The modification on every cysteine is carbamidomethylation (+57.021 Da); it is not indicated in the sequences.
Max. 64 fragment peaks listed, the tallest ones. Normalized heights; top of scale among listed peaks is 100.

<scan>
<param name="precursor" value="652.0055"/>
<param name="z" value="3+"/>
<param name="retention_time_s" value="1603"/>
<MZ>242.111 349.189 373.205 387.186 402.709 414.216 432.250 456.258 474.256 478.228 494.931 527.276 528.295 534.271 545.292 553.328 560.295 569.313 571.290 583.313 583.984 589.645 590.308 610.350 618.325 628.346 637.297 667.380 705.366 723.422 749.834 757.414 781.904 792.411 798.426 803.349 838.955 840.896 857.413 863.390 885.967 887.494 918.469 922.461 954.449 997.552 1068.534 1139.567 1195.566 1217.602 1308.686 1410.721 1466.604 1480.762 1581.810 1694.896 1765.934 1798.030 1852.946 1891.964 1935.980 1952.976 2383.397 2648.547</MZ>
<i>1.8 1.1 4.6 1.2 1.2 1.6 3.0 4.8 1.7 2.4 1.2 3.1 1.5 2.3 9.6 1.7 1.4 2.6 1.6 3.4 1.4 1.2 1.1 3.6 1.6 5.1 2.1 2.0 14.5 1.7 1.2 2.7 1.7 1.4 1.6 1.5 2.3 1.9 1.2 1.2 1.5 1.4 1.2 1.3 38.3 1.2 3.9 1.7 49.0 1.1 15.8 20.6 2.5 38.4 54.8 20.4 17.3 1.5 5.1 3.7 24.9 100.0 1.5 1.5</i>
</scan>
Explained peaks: 242.11 b3-H2O | 349.19 y6²⁺ | 373.21 b4 | 432.25 y4 | 474.26 b5 | 527.28 b6-H2O | 534.27 y9²⁺ | 545.29 b6 | 569.31 y5 | 618.33 y18³⁺ | 705.37 y13²⁺ | 798.43 b9-H2O | 838.96 y16-H2O²⁺ | 857.41 y7 | 887.49 b10 | 918.47 y18-NH3²⁺ | 954.45 y8 | 1308.69 y12 | 1480.76 y14 | 1581.81 y15 | 1694.90 y16 | 1765.93 y17 | 1852.95 y18
ID: TSAITATIGALPCQHVSAR, probability 0.99
Mass error: -7.9 ppm
Share of listed intensity explained: 48%
Backbone bonds with an ion: 13 of 18
Neutral mass: 1952.995 Da
Residues whose order the peaks leave open: I8-A10, V16-R19

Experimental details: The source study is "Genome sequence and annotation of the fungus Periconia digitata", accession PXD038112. Species: Periconia digitata. Cleavage enzyme: trypsin. The spectra were recorded on timsTOF Pro.